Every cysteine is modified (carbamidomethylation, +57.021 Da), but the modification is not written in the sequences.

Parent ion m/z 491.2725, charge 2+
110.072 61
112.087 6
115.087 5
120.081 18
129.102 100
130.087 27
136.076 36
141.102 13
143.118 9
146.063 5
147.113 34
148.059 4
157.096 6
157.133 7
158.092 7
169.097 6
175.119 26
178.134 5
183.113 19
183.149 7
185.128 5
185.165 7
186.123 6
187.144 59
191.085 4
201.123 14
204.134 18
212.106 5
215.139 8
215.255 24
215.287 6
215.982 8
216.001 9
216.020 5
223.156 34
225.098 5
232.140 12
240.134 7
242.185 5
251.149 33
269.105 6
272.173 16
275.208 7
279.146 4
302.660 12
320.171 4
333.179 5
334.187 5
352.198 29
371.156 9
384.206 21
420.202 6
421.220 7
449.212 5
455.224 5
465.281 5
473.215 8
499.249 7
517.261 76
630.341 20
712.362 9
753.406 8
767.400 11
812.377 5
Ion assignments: 110.072 (Imm-H), 129.102 (y_1-H2O), 130.087 (y_1-NH3), 147.113 (y_1), 187.144 (a_2), 215.139 (b_2), 333.179 (y_3), 334.187 (b_3-H2O), 352.198 (b_3), 371.156 (internal-PSGE), 384.206 (y_7^2), 465.281 (b_4), 499.249 (y_5-H2O), 517.261 (y_5), 630.341 (y_6), 767.400 (y_7)
Best match: TIHIPSGEK
Probability: 98%
Monoisotopic mass: 980.5291 Da; Mass error: +1.4 ppm; Bond coverage: 5 of 8; Taxon: Brachypodium distachyon; Neutral mass: 980.530 Da; Residues the ladder does not order: T1-I2, P5-S6, G7-E8

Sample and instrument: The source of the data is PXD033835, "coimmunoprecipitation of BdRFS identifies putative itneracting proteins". Biological source: Brachypodium distachyon. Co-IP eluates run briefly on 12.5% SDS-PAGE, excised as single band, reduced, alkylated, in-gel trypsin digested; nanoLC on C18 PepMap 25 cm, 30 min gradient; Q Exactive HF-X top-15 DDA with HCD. Sample details: material: leaf; health: healthy; extract: co-immunoprecipitation eluate, in-gel trypsin digest. Digestion was done with trypsin. MS2 fragmentation method: HCD.